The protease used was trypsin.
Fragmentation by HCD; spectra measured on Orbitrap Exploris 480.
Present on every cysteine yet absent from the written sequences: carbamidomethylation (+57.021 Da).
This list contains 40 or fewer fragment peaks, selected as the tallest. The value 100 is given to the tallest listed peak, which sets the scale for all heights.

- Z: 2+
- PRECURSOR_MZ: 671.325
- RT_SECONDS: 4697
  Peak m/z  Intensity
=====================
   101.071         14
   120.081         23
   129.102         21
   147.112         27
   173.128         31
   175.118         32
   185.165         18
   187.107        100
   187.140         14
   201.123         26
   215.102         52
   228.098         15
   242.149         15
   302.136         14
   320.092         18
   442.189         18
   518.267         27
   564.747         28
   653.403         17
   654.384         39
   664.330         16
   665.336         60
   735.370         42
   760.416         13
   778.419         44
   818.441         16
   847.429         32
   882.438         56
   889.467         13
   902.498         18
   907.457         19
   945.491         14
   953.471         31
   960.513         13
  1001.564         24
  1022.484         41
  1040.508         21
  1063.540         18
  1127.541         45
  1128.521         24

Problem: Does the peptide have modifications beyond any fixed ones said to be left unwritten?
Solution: Yes, specifically oxidation on M8.

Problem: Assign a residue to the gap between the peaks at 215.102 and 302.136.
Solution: A residue mass of 87.032, that of serine (S), matches the observed gap of 87.034.

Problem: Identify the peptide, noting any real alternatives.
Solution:
1. DVSSAFAM(ox)EQIK: 0.99

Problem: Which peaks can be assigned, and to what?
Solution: 101.071 Q immonium | 120.081 F immonium | 129.102 y1-H2O | 147.112 y1 | 187.107 a2 | 215.102 b2 | 242.149 internal-QI | 302.136 b3 | 442.189 b5-H2O | 664.330 y5 | 735.370 y6 | 818.441 y7-CH4SO | 882.438 y7 | 953.471 y8 | 1022.484 y9-H2O | 1040.508 y9 | 1063.540 y10-CH4SO | 1127.541 y10

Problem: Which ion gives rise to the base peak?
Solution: mz=187.107; ion=a2; description=the first 2 residues (DV), charge 1+, minus CO

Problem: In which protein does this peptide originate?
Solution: AsnC family transcriptional regulator (RL2776, Q1MFK9, Rhizobium johnstonii), residues 131 to 142; it is shared, with other genes numbering 2.

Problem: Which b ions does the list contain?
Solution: b2 and b3.